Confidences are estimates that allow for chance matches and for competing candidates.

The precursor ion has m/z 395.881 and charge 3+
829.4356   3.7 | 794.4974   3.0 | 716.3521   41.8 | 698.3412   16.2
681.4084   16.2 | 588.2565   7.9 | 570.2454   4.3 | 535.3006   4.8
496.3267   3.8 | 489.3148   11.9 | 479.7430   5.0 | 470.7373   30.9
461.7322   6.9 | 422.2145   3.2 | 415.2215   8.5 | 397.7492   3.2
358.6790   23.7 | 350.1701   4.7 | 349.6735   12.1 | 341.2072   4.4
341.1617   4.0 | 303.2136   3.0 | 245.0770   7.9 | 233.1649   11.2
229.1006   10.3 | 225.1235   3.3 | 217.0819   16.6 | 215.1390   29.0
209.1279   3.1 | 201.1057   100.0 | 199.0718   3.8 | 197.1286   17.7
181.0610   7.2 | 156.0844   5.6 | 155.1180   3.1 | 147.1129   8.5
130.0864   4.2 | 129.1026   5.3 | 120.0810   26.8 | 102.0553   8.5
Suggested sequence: DEFLGQVHLK (0.99)
PTMs: none | Chemical formula: C54H84N14O16 | Monoisotopic mass: 1184.6190 Da | Bonds covered: 5 of 9 | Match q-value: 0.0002 | Precursor neutral mass: 1184.621 Da | Stretches of unproven order: D1-E2, G5-Q6, V7-L9
Fragment matches: 120.0810 = Imm-F, 217.0819 = a(2), 681.4084 = y(6), 102.0553 = Imm-E, 147.1129 = y(1), 245.0770 = b(2), 129.1026 = y(1)-H2O, 341.2072 = y(6)(2+), 130.0864 = y(1)-NH3, 496.3267 = y(4), 397.7492 = y(7)(2+), 794.4974 = y(7)

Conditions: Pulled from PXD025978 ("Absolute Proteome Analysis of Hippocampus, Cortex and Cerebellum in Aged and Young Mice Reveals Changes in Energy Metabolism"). The sample material stems from Mus musculus. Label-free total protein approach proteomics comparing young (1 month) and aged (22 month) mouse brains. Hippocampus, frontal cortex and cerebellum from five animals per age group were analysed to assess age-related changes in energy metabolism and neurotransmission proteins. Sample details: strain: C57BL/10J; extract: SDS lysate, MED FASP LysC and trypsin digest. The enzyme used for digestion was trypsin. Instrument: Q Exactive HF (fragmentation by HCD).